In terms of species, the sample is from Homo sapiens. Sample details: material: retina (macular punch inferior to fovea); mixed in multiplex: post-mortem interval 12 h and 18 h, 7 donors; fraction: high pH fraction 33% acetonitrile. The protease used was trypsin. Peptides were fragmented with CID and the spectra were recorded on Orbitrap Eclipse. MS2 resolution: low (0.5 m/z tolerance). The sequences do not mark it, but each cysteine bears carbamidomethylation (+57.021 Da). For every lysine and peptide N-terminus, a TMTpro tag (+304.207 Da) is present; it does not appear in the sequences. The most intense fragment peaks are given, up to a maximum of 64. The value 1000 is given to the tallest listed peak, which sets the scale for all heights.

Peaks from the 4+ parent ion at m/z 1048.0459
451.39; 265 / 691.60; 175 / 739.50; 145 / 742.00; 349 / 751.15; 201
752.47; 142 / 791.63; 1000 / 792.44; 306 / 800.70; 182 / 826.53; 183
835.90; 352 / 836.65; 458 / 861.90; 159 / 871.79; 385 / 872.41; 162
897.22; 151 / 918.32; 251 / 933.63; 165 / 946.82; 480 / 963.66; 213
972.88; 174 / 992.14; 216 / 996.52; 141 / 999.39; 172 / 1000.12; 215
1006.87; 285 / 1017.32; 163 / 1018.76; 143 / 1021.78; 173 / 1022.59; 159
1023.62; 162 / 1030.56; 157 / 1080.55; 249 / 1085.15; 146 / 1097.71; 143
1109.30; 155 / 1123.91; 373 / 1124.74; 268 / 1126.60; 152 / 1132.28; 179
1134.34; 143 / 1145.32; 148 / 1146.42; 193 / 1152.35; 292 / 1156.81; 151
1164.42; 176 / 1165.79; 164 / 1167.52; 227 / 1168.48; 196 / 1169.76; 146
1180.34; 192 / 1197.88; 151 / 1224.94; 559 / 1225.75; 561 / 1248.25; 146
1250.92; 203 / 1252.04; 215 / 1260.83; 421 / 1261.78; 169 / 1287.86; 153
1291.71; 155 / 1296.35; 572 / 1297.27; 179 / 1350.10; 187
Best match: TVFIQEFTETVAANSSFSQ(+0.98)SFAVTPILAASCQK, uncertain; alternatively TVFIQEFTETVAAN(+0.98)SSFSQSFAVTPILAASCQK, outside chance; alternatively TVFIQ(+0.98)EFTETVAANSSFSQSFAVTPILAASCQK, outside chance
Observed mass: 4188.154 Da
Marked peaks for the leading candidate: y1 451.39, y3 739.50, y4 826.53, y9 1291.71, y15++ 963.66, y19++ 1167.52, y20++ 1224.94, b7 1169.76, y18++ or b18-H2O++ 1123.91